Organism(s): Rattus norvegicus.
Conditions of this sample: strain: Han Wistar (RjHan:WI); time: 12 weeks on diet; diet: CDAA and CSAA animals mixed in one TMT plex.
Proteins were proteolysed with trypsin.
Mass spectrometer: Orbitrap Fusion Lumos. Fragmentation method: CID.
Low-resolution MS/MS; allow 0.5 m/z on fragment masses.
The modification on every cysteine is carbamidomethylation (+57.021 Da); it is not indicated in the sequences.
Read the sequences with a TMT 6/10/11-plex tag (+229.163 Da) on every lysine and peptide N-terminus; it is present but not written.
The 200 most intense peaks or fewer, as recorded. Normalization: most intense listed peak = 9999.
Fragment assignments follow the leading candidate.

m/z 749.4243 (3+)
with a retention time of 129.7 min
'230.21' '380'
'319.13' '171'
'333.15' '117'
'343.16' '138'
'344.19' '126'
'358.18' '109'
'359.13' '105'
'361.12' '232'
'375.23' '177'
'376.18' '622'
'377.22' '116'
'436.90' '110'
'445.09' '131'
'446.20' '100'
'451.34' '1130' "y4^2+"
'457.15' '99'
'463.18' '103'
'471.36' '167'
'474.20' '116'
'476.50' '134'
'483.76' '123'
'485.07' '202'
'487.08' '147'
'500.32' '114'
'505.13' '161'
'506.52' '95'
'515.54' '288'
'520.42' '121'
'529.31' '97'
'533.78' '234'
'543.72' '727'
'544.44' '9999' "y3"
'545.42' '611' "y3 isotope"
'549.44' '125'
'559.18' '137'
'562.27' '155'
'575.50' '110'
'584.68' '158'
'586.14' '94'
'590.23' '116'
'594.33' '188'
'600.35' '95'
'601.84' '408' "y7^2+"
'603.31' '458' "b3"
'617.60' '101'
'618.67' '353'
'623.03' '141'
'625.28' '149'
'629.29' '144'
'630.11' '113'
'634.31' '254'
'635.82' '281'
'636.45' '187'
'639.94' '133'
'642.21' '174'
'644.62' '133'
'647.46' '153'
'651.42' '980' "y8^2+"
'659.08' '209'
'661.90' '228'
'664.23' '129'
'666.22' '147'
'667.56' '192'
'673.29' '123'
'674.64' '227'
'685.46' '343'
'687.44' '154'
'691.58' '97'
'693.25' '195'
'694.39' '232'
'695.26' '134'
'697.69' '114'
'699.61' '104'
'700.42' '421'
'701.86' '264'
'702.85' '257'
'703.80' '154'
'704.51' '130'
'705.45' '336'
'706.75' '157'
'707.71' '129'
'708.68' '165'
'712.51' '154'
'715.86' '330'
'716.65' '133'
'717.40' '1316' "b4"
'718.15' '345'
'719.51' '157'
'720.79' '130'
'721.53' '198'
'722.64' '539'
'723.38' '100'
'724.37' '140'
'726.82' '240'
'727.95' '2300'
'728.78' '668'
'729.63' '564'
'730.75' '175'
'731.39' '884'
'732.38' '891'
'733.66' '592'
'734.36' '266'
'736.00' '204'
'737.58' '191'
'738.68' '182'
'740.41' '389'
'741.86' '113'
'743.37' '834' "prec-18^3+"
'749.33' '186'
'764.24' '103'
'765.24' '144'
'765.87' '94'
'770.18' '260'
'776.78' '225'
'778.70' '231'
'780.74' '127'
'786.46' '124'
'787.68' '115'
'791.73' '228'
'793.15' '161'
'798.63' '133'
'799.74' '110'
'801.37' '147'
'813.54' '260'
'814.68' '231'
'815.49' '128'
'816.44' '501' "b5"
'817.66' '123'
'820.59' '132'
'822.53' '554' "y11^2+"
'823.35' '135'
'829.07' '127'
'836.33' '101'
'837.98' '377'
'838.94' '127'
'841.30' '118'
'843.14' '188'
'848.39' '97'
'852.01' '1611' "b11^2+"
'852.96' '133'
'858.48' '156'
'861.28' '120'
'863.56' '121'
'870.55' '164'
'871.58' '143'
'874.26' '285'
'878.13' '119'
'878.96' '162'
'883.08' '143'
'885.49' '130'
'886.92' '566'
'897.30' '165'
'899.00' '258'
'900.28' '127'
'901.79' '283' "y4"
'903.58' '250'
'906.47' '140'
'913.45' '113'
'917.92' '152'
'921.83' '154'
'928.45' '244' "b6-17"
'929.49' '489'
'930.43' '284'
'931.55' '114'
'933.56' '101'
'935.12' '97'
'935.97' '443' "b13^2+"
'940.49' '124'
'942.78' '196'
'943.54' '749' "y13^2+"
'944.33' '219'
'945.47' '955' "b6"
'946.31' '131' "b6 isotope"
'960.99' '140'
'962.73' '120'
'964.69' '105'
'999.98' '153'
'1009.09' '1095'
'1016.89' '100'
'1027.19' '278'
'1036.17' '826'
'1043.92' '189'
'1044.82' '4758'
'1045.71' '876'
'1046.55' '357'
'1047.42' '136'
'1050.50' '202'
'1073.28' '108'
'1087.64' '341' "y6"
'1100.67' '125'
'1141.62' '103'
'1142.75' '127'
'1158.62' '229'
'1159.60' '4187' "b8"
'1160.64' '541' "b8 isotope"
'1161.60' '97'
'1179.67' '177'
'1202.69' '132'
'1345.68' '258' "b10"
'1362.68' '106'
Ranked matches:
1. MLENVEVN(+0.98)GEKPAK - probable, 95%
Molecular formula: C90[13C]12H171N20[15N]3O30S
Calculated monoisotopic mass: 2245.2597 Da
Share of listed intensity explained: 38%
Bonds covered: 10 of 13
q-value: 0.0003
Neutral mass: 2245.251 Da
Order not fixed by the main ion series: L2-E3, G9-E10, P12-A13